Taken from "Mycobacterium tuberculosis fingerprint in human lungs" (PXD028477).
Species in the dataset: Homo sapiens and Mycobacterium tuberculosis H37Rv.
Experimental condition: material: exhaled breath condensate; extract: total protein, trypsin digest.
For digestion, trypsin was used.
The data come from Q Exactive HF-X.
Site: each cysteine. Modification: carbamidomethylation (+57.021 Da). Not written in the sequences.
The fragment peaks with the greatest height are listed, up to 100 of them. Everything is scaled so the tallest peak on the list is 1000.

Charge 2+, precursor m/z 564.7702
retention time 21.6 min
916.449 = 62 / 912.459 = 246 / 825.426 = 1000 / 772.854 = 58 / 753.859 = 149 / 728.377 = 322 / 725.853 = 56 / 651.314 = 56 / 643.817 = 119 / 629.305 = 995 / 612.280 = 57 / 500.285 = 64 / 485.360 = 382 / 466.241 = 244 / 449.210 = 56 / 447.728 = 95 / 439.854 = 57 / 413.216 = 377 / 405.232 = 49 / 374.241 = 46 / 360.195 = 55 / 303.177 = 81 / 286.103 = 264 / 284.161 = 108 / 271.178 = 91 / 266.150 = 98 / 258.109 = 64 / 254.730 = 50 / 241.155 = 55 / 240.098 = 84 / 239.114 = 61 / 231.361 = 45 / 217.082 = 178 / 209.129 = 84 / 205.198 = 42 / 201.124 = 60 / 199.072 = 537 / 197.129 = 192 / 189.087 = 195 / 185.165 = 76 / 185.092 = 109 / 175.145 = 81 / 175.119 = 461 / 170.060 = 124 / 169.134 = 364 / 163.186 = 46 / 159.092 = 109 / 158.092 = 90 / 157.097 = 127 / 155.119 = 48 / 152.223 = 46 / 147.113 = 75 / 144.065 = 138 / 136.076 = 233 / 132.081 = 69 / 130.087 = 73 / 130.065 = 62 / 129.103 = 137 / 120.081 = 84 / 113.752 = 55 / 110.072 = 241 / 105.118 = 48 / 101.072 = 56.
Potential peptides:
1. DTSPVYYQR [very high]
Elemental formula: C50H73N13O17 | Theoretical neutral mass: 1127.5247 Da | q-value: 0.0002 | Protein's organism: Mycobacterium tuberculosis
Assigned peaks:
y1 175.119
y2 303.177
y3 466.241
y4 629.305
y5 728.377
y6 825.426
y6(2+) 413.216
y7 912.459
b2 217.082
y1-NH3 158.092
y3-NH3 449.210
y4-NH3 612.280
y7-H2O(2+) 447.728
b2-H2O 199.072
b3-H2O 286.103
a2 189.087
internal SP-CO 157.097
internal PV-CO 169.134
internal SP 185.092
internal PV 197.129
internal SPV-H2O 266.150
internal SPV 284.161
internal PVY 360.195
internal PVYYQ 651.314
imm. Q 101.072
imm. Y 136.076